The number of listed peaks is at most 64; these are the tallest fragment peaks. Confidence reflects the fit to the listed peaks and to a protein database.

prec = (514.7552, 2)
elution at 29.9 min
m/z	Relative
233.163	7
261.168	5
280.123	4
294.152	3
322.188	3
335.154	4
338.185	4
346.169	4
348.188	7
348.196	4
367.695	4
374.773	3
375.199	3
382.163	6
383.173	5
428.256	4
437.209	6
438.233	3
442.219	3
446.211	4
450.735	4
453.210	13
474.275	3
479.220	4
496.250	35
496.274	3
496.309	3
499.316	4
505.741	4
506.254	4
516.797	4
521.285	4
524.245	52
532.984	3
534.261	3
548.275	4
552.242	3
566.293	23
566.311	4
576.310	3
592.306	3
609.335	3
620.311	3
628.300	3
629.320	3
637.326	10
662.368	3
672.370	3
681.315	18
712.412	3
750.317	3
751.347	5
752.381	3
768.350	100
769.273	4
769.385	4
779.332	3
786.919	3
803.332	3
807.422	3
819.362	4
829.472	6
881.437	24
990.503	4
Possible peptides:
#1 FLSDLAHPE - confident, 99%
Formula: C47H69N11O15
Theoretical neutral mass: 1027.4975 Da
Error: -1.6 ppm
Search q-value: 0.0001
Source protein: Riboflavin biosynthesis protein RibD (CCNA_00929, A0A0H3C5Y7)
Protein's organism: Caulobacter vibrioides
Observed mass: 1027.496 Da
Residues the ladder does not order: F1-L2, A6-P8
Fragment assignments:
- y7, 768.35
- b8, 881.44
- y5, 566.29
- y6, 681.32
- y4, 453.21
- a2, 233.16
- b3, 348.19
- y5-H2O, 548.28
- precursor-H2O^2+, 505.74
- b6-H2O, 629.32
- b5, 576.31
- int LAH, 322.19

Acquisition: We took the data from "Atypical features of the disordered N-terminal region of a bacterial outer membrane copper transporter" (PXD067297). The sample is from Caulobacter vibrioides NA1000. Sample conditions: strain: NA1000; medium: PYE. The protease used was trypsin. Instrument of acquisition: timsTOF Pro.